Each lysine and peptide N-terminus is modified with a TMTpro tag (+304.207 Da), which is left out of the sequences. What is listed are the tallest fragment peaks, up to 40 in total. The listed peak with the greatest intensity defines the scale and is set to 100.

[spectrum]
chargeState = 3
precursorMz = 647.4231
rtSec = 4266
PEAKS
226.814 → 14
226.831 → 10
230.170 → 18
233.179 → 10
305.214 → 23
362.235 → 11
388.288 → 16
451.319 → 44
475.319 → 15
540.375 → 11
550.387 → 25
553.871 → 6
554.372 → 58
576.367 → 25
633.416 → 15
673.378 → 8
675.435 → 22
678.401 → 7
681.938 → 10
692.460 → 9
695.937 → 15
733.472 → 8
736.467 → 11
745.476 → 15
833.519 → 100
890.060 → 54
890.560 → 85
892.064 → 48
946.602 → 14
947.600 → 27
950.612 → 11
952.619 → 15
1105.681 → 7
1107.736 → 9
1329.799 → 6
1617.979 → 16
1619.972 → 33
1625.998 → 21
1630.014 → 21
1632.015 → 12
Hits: {"GLTVKPWVK": 0.99}
Modifications: only the fixed ones
Mass error: +1.8 ppm
Explained intensity: 45%
Cleavages seen: 8 of 8
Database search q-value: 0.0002
Protein: Aconitate hydratase (acnA, Q6MIH9)
Neutral mass: 1939.247 Da
Order not fixed by the main ion series: none
Peak labels: 451.32 y1 | 550.39 y2 | 736.47 y3 | 833.52 y4 | 633.42 y5 2+ | 733.47 y7 2+ | 362.24 b1 | 475.32 b2 | 576.37 b3 | 675.44 b4 | 1107.74 b5 | 554.37 b5 2+ | 695.94 b7 2+ | 745.48 b8 2+ | 305.21 cleaved tag

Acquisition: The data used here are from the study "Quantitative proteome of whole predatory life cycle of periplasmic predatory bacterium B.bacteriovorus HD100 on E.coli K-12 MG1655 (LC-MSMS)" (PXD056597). In terms of species, the sample is from Bdellovibrio bacteriovorus HD100. Protein cleavage by trypsin. Mass spectrometer used: Orbitrap Fusion Lumos.